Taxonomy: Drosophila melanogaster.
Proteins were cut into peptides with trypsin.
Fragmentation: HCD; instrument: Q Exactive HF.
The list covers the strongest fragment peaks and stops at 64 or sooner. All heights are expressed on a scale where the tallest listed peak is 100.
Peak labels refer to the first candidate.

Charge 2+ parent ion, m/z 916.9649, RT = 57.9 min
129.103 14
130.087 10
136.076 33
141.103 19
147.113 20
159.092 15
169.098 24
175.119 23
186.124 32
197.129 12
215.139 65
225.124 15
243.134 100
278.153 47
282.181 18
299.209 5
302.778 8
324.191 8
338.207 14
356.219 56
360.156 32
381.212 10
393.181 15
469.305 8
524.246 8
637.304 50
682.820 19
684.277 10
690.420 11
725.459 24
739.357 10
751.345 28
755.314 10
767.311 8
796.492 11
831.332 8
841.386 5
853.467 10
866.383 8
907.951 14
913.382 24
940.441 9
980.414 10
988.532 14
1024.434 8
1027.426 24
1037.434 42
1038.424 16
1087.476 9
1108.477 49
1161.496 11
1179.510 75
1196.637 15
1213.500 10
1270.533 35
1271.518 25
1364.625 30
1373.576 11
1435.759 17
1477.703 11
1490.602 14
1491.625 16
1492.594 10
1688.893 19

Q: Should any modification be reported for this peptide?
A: Reportable modification: yes; carbamidomethylation on K5.

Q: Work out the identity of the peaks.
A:
* 147.11 = y1 +K
* 278.15 = y2 +M
* 393.18 = y3 +D
* 637.30 = y5 +PF
* 751.35 = y6 +N
* 866.38 = y7 +D
* 980.41 = y8 +N
* 1037.43 = y9 +G
* 1108.48 = y10 +A
* 1179.51 = y11 +A
* 1364.63 = y12 +K[+57.0215]
* 682.82 = y12^2
* 1477.70 = y13 +L
* 739.36 = y13^2
* 243.13 = b2 +EL
* 356.22 = b3 +L
* 469.31 = b4 +L
* 725.46 = b6 +K[+57.0215]A
* 796.49 = b7 +A
* 1196.64 = b11
* 129.10 = y1-H2O
* 130.09 = y1-NH3
* 1161.50 = y11-H2O
* 225.12 = b2-H2O
* 338.21 = b3-H2O
* 215.14 = a2
* 907.95 = prec-H2O^2
* 299.21 = internal LK[+57.0215]
* 360.16 = internal PFD

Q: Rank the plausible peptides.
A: ELLLK[+57.0215]AAGNDNPFDMK
How sure: high, 90%

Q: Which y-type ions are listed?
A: y1, y2, y3, y5, y6, y7, y8, y9, y10, y11, y12 and y13.

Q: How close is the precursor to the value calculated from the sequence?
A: Referenced to the computed m/z of 916.9642, the error is +0.8 ppm.

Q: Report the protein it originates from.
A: RH49324p (COX5B, Q86NN8), residues 77 to 92.

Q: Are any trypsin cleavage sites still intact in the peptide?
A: Count: 0.